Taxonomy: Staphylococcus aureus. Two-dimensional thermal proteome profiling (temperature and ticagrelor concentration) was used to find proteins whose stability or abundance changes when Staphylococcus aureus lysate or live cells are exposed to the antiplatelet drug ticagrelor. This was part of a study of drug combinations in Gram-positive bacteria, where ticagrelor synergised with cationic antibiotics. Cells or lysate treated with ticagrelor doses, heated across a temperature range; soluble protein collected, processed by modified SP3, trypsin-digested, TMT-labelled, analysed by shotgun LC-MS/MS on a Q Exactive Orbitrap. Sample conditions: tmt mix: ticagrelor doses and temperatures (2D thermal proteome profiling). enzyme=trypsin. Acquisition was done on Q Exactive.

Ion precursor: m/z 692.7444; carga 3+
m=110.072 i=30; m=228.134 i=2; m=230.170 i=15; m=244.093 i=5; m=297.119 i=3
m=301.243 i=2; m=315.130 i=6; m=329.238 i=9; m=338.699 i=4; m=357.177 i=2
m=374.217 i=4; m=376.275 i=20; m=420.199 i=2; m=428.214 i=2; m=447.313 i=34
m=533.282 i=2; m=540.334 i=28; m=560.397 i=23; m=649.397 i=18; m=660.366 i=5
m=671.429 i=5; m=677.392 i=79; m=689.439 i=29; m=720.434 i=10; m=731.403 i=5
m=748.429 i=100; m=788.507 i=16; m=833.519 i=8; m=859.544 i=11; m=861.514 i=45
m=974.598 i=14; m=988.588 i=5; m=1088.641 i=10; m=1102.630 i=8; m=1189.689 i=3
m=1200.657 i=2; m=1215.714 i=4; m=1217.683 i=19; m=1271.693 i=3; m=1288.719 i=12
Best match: [+229.1629]-VPNHAIINEAVEIAK[+229.1629]
Probability correct: 0.99
Other possibilities: none close
PTMs: a TMT 6/10/11-plex tag on the N-terminus and a TMT 6/10/11-plex tag on K15; Molecular formula: C88[13C]8H160N22[15N]2O26; Intensity explained: 99%; Bonds covered: 13 of 14; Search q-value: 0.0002; Precursor neutral mass: 2075.211 Da; Residues the ladder does not order: P2-N3
Peak annotations:
m=110.072 i=30 = immonium H; m=228.134 i=2 = int(IN); m=230.170 i=15 = intact tag; m=244.093 i=5 = int(NE); m=297.119 i=3 = int(NEA-18)
m=301.243 i=2 = a1; m=315.130 i=6 = int(NEA); m=329.238 i=9 = b1; m=338.699 i=4 = n/a; m=357.177 i=2 = int(INE)
m=374.217 i=4 = n/a; m=376.275 i=20 = y1; m=420.199 i=2 = int(PNHA); m=428.214 i=2 = int(INEA); m=447.313 i=34 = y2
m=533.282 i=2 = int(PNHAI); m=540.334 i=28 = b3; m=560.397 i=23 = y3; m=649.397 i=18 = a4; m=660.366 i=5 = b4-17
m=671.429 i=5 = y4-18; m=677.392 i=79 = b4; m=689.439 i=29 = y4; m=720.434 i=10 = a5; m=731.403 i=5 = b5-17
m=748.429 i=100 = b5; m=788.507 i=16 = y5; m=833.519 i=8 = a6; m=859.544 i=11 = y6; m=861.514 i=45 = b6
m=974.598 i=14 = b7; m=988.588 i=5 = y7; m=1088.641 i=10 = b8; m=1102.630 i=8 = y8; m=1189.689 i=3 = a9
m=1200.657 i=2 = b9-17; m=1215.714 i=4 = y9; m=1217.683 i=19 = b9; m=1271.693 i=3 = b10-17; m=1288.719 i=12 = b10